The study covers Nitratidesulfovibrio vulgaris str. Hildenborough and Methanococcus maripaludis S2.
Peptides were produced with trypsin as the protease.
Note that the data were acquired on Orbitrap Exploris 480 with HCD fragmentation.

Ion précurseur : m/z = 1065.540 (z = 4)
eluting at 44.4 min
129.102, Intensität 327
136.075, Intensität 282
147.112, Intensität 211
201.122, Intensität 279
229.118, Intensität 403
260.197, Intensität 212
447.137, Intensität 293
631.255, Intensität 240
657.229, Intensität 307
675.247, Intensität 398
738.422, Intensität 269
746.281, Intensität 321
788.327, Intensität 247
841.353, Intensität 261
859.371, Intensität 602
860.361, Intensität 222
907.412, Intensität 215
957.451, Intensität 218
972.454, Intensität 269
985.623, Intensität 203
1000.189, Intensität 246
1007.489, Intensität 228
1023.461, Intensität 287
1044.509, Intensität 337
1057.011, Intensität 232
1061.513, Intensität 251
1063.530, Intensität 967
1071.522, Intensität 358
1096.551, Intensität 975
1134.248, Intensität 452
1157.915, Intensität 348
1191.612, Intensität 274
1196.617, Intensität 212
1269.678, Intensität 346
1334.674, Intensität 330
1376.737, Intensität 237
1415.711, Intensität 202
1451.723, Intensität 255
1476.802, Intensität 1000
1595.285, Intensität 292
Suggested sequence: LDTDDDLAIVGTEAYEGVIKQGDSYDVGNGYTVKIANVLK
Confidence in the match: strong, 90%
Intensity explained: 63%
Cleavages seen: 14 of 39
Protein match: S-layer protein (slp, Q6M088)
Order not shown by the fragments: L1-D2, T3-D6, T12-A14, Y15-E16, G17-V18, I19-D26, V27-Y31, T32-V38
Interpreted peaks: y31^3 = 1096.551, y30^3 = 1063.530, b8 = 859.371, y32^3 = 1134.248, b2 = 229.118, b6 = 675.247, b10 = 1071.522, y33^3 = 1157.915, y24^2 = 1269.678, y29^3 = 1044.509, y1-H2O = 129.102, b6-H2O = 657.229, imm. Y = 136.075, a2 = 201.122, y22^2 = 1191.612, y14^2 = 738.422, b9 = 972.454, b8-H2O = 841.353, b7 = 788.327, y2 = 260.197, y1 = 147.112, y9 = 985.623, y26^2 = 1415.711